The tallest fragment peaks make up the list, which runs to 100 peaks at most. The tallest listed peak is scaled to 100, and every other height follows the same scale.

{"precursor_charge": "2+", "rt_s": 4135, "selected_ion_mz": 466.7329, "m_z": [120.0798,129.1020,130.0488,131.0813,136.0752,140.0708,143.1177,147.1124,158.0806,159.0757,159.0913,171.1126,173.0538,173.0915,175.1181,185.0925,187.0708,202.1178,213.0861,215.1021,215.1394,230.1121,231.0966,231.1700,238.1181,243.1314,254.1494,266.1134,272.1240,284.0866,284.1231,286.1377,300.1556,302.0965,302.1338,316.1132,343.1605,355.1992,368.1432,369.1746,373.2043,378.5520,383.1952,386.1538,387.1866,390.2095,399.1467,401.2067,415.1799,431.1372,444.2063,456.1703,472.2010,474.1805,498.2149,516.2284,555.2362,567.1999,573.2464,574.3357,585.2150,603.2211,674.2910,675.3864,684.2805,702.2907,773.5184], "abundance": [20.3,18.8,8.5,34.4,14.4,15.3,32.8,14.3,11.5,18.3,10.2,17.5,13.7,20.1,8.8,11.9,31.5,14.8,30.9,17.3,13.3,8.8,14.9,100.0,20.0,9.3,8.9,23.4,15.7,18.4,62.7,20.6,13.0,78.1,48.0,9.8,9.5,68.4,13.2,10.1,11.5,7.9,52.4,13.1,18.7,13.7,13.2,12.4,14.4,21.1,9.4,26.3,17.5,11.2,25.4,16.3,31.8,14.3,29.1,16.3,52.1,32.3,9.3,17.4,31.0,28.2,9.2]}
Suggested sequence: ETAVDGELV (prob. 0.99)
Modified residues: none; Bond coverage: 6 of 8; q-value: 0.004; From protein: Inter-alpha-trypsin inhibitor heavy chain H2 (ITIH2, P19823); Observed mass: 931.451 Da; Order not fixed by the main ion series: E1-T2, L8-V9
Fragment ions:
213.0861,b2-H2O
231.0966,b2
231.1700,y2
272.1240,VDG internal
284.0866,DGE-H2O internal
284.1231,b3-H2O
286.1377,AVD internal
300.1556,GEL internal
302.0965,DGE internal
302.1338,b3
343.1605,AVDG internal
373.2043,a4
383.1952,b4-H2O
387.1866,TAVD internal
401.2067,b4
415.1799,DGEL internal
498.2149,b5-H2O
516.2284,b5
555.2362,b6-H2O
573.2464,b6
684.2805,b7-H2O
702.2907,b7

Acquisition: The sample was sourced from Homo sapiens. Recorded for this sample: material: L-PRF conditioned medium; extract: conditioned medium, 3 kDa ultrafiltration. Proteolysis was carried out with trypsin. The fragmentation method was HCD, and the measurements were made on LTQ Orbitrap Elite.